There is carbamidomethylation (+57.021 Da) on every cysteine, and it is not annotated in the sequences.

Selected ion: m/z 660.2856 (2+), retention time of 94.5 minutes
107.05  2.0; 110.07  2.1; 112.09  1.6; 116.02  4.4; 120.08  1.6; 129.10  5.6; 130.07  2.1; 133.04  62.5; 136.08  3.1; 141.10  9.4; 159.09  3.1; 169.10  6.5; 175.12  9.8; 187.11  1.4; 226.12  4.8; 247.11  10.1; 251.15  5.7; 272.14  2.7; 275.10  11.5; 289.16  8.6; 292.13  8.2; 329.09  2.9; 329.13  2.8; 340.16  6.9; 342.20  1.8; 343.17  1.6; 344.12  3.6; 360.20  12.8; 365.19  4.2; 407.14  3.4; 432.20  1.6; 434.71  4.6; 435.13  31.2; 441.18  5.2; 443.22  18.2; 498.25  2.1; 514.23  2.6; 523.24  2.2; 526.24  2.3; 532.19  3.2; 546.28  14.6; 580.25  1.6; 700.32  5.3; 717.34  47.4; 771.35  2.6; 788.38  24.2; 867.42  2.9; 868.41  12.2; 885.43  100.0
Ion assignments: 175.12 (y1 +R); 289.16 (y2 +N); 360.20 (y3 +A); 546.28 (y4 +W); 717.34 (y6 +GN); 788.38 (y7 +A); 885.43 (y8 +P); 443.22 (y8(2+)); 523.24 (y9(2+) +C); 275.10 (b2 +[Gln->pyro-Glu]-QY); 435.13 (b3 +C); 532.19 (b4 +P); 272.14 (y2-17); 343.17 (y3-17); 700.32 (y6-17); 771.35 (y7-17); 868.41 (y8-17); 434.71 (y8-17(2+)); 247.11 (a2); 407.14 (a3); 141.10 (PA-28 internal); 169.10 (PA internal); 226.12 (PAG internal); 329.13 (CPA internal); 340.16 (PAGN internal); 526.24 (PAGNW internal); 112.09 (imm R-17); 133.04 (imm C(cam)); 136.08 (imm Y); 159.09 (imm W)
Suggested sequence: [Gln->pyro-Glu]-QYCPAGNWANR
Certainty: 0.99
PTMs: cyclisation to pyroglutamate on the N-terminus
Theoretical neutral mass: 1318.5513 Da
Error: +4.0 ppm
Share of listed intensity explained: 87%
Backbone bonds with an ion: 8 of 10
Taxon: Homo sapiens

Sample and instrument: The sample analysed here came from Homo sapiens. Saliva lysed in guanidine/TCEP/chloroacetamide, heated, sonicated, digested with LysC and trypsin, C18 Sep-Pak desalted; 2 h nano-LC on 50 cm C18 column, Q Exactive HF, positive mode, top12 DDA HCD. Fragmentation method: HCD.